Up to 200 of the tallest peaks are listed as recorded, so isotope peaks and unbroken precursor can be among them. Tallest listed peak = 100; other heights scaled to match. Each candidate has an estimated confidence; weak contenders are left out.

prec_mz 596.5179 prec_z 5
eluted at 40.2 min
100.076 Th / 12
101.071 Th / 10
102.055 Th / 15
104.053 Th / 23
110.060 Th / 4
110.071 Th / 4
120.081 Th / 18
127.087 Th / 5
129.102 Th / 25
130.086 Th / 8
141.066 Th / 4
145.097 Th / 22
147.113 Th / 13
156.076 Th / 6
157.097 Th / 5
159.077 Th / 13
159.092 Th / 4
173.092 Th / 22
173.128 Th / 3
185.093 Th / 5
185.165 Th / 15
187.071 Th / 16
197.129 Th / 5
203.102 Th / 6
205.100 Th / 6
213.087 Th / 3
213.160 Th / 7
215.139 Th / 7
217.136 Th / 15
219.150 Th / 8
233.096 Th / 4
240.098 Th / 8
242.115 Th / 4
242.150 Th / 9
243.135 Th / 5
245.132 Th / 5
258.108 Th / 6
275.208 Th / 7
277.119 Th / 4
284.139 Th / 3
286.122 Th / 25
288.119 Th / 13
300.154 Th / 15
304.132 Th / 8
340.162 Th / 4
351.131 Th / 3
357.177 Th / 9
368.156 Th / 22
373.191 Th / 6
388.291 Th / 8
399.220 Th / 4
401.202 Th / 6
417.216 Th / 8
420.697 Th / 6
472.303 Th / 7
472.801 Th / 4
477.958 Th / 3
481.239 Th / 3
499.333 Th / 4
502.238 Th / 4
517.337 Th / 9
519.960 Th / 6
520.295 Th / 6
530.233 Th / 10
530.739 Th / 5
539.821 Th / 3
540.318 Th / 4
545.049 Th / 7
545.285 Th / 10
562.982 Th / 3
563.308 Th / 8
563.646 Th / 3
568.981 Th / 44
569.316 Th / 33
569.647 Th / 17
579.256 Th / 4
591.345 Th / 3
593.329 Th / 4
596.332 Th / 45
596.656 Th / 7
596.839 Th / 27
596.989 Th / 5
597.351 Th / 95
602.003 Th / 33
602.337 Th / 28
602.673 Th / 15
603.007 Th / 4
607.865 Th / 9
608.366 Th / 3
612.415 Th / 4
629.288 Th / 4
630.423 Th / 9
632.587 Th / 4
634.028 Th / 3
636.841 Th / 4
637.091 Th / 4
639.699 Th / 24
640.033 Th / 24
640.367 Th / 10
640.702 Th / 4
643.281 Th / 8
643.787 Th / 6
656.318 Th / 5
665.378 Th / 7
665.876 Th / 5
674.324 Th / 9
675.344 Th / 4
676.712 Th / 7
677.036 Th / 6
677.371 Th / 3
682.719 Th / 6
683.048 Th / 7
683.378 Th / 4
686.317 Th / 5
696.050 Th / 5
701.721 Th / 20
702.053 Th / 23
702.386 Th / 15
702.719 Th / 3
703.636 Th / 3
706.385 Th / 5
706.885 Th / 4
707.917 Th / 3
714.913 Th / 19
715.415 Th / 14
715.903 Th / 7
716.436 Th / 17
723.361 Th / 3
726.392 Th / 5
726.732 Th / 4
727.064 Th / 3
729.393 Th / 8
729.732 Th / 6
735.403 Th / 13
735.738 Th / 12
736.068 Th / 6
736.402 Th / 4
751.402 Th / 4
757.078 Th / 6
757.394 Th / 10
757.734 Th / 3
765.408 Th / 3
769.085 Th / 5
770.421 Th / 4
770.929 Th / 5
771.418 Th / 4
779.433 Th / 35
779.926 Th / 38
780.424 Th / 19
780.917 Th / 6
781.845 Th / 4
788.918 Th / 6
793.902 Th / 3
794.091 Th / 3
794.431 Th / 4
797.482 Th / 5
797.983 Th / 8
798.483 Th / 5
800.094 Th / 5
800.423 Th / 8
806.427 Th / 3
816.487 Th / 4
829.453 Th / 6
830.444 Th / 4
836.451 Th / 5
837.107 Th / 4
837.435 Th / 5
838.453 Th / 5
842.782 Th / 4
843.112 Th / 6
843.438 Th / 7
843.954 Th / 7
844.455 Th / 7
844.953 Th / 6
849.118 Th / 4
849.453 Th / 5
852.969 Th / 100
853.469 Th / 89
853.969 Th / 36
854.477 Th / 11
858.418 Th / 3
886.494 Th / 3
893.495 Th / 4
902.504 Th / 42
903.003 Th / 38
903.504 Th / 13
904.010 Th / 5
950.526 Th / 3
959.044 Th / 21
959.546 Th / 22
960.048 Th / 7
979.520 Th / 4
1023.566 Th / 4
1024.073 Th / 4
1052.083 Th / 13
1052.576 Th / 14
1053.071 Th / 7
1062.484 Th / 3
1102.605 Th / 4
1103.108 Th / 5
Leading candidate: ATMLQETTGELVFEVDRDANKIEIKK (firm)
Modifications: none
Theoretical neutral mass: 2977.5430 Da
Precursor error: +3.4 ppm
Share of listed intensity explained: 64%
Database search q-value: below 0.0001
Source protein: Large ribosomal subunit protein uL23 (rplW, B2UMT8)
Position in protein: 17-42
Taxon: Akkermansia muciniphila
Neutral mass: 2977.553 Da
Labelled peaks: imm. Q at 101.07, imm. E at 102.06, imm. M at 104.05, imm. F at 120.08, y1-H2O at 129.10, y1-NH3 at 130.09, internal TG-H2O at 141.07, a2 at 145.10, y1 at 147.11, internal TG at 159.08, b2 at 173.09, internal TT-H2O at 185.09, internal LV-CO at 185.17, internal GE at 187.07, internal TT at 203.10, internal TM-CO at 205.10, internal LV at 213.16, internal EL-CO at 215.14, internal ML-CO at 217.14, internal TM at 233.10, internal QE-H2O at 240.10, internal LQ at 242.15, internal EL at 243.14, internal ML at 245.13, internal QE at 258.11, y2 at 275.21, internal FE at 277.12, b3-H2O at 286.12, internal TGE at 288.12, internal GEL at 300.15, b3 at 304.13, internal MLQ at 373.19, y3 at 388.29, internal TGEL at 401.20, b4 at 417.22, y8++ at 472.30, y8++ iso1 at 472.80, y4 at 517.34, y13+++ at 519.96, y13+++ iso1 at 520.30, y14+++ at 568.98, y14+++ iso1 at 569.32, y14+++ iso2 at 569.65, y15+++ at 602.00, y15+++ iso1 at 602.34, y15+++ iso2 at 602.67, y15+++ iso3 at 603.01, y10++ at 607.87, y10++ iso1 at 608.37, y5-H2O at 612.42, y5 at 630.42, y16+++ at 639.70, y16+++ iso1 at 640.03, y16+++ iso2 at 640.37, y16+++ iso3 at 640.70, y11++ at 665.38, y11++ iso1 at 665.88, b6 at 674.32, y17+++ at 682.72, y17+++ iso1 at 683.05, y17+++ iso2 at 683.38, y18+++ at 701.72, y18+++ iso1 at 702.05, y18+++ iso2 at 702.39, y18+++ iso3 at 702.72, y12++ at 714.91, y12++ iso1 at 715.42, y19+++ at 735.40, y19+++ iso1 at 735.74, y19+++ iso2 at 736.07, y19+++ iso3 at 736.40, y20+++ at 769.09, y13-NH3++ at 770.93, y13++ at 779.43, y14++ at 852.97, y14++ iso1 at 853.47, y14++ iso2 at 853.97, y14++ iso3 at 854.48, y15-H2O++ at 893.50, y15++ at 902.50, y15++ iso1 at 903.00, y15++ iso2 at 903.50, y15++ iso3 at 904.01, y16-NH3++ at 950.53, y16++ at 959.04, y16++ iso1 at 959.55, y16++ iso2 at 960.05, y17++ at 1023.57, y17++ iso1 at 1024.07, y18++ at 1052.08, y18++ iso1 at 1052.58, y18++ iso2 at 1053.07, b10 at 1062.48, y19++ at 1102.61, y19++ iso1 at 1103.11

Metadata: The biological material was derived from Akkermansia muciniphila ATCC BAA-835. Proteolysis was carried out with trypsin. MS instrument: Orbitrap Exploris 480 | fragmentation: HCD.